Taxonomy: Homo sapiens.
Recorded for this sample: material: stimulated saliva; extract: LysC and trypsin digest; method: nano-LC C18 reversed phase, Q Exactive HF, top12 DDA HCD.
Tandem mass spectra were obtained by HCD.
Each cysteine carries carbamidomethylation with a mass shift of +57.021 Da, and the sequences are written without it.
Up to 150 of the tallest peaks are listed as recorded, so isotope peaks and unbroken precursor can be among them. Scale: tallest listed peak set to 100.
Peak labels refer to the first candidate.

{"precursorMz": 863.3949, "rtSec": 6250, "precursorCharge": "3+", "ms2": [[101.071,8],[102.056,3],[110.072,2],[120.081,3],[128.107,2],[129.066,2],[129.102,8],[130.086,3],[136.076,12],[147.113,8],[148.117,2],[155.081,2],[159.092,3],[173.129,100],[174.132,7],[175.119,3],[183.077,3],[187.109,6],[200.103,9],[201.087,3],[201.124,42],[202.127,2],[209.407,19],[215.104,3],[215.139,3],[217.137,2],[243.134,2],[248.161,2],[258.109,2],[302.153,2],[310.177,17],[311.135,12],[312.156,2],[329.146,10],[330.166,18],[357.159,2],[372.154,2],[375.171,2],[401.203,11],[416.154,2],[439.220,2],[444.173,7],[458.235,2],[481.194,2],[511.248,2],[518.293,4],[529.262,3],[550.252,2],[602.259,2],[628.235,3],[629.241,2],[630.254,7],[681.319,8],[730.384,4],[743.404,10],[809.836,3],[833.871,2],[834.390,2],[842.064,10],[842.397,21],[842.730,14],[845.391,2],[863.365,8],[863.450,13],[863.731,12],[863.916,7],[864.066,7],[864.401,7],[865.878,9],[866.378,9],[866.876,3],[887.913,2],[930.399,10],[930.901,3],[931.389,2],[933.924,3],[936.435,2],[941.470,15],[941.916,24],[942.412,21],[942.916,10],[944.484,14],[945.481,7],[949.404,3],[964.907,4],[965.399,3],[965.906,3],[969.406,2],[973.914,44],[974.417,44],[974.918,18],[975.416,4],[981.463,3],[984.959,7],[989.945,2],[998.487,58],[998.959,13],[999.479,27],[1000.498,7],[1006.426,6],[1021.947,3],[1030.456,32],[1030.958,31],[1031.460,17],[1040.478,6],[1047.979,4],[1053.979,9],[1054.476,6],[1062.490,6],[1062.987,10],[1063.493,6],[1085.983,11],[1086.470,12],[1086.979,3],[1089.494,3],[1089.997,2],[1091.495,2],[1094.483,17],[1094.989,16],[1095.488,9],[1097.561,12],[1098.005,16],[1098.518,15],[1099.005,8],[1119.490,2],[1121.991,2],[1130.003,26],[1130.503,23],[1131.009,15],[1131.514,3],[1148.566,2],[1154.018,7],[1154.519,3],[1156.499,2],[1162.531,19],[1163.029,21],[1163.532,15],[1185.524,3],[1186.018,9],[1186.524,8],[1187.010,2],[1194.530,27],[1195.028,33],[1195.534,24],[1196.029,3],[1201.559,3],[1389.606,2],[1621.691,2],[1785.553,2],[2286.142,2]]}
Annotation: y(1) (147.113), y(2) (310.177), y(3) (439.220), y(5) (681.319), y(7) (969.406), y(13)²⁺ (865.878), y(14)²⁺ (930.399), y(15)²⁺ (973.914), y(16)²⁺ (1030.456), y(17)²⁺ (1094.483), y(18)²⁺ (1130.003), y(19)²⁺ (1194.530), b(2) (201.124), b(3) (330.166), b(4) (401.203), b(5) (529.262), y(1)-H2O (129.102), y(1)-NH3 (130.086), y(4)-NH3 (550.252), y(15)-CH4SO²⁺ (941.916), y(15)-H2O²⁺ (964.907), y(16)-NH3²⁺ (1021.947), y(17)-CH4SO²⁺ (1062.490), y(17)-NH3²⁺ (1085.983), y(18)-CH4SO²⁺ (1098.005), y(19)-CH4SO²⁺ (1162.531), y(19)-H2O²⁺ (1185.524), y(19)-NH3²⁺ (1186.018), b(3)-H2O (312.156), b(5)-H2O (511.248), a(2) (173.129), precursor-CH4SO³⁺ (842.064), int. EA-H2O (183.077), int. AQ (200.103), int. EA (201.087), int. IE-CO (215.139), int. IE (243.134), int. QE (258.109), int. EAQ-H2O (311.135), int. EAQ (329.146), int. NQE (372.154), imm Q (101.071), imm E (102.056), imm Y (136.076), y(1)+i (148.117), a(2)+i (174.132), b(2)+i (202.127), precursor-CH4SO³⁺+i (842.397), precursor-CH4SO³⁺+2i (842.730), y(13)²⁺+i (866.378), y(13)²⁺+2i (866.876), y(14)²⁺+i (930.901), y(15)-CH4SO²⁺+i (942.412), y(15)-CH4SO²⁺+2i (942.916), y(15)²⁺+i (974.417), y(15)²⁺+2i (974.918), y(15)²⁺+3i (975.416), y(16)²⁺+i (1030.958), y(16)²⁺+2i (1031.460), y(17)-CH4SO²⁺+i (1062.987), y(17)-CH4SO²⁺+2i (1063.493), y(17)²⁺+i (1094.989), y(17)²⁺+2i (1095.488), y(18)²⁺+i (1130.503), y(18)²⁺+2i (1131.009), y(18)²⁺+3i (1131.514), y(19)-CH4SO²⁺+i (1163.029), y(19)-CH4SO²⁺+2i (1163.532), y(19)-NH3²⁺+i (1186.524), y(19)²⁺+i (1195.028), y(19)²⁺+2i (1195.534), y(19)²⁺+3i (1196.029)
Rank 1: SIEAQLSELRSEM[Oxidation]ECQNQEYK [secure]
Modifications: oxidation on M13
Precursor error: +3.8 ppm
Backbone bonds with an ion: 12 of 20
Source protein: Keratin, type I cytoskeletal 13 (KRT13, P13646)
Protein positions: 369-389
Organism: Homo sapiens
Order not shown by the fragments: S1-I2, L9-E14, C15-Q16, N17-Q18